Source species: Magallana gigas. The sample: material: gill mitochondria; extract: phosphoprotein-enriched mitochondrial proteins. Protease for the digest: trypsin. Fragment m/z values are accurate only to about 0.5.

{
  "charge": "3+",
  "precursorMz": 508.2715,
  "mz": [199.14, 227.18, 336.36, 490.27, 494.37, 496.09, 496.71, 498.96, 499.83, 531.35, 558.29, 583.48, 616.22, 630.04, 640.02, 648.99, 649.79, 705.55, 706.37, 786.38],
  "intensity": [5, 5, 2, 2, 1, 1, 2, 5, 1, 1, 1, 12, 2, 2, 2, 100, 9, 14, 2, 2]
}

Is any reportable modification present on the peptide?
None.

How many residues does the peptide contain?
13 residues in total.

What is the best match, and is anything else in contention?
ILMFTMDIGEKPK (prob. 0.99)

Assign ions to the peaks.
786.38 y7, 583.48 y10++, 648.99 y11++, 705.55 y12++, 227.18 b2, 199.14 a2

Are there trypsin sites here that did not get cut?
Missed sites: 0.

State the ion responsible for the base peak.
The ion y11++ accounts for m/z 648.99: the last 11 residues (MFTMDIGEKPK), charge 2+.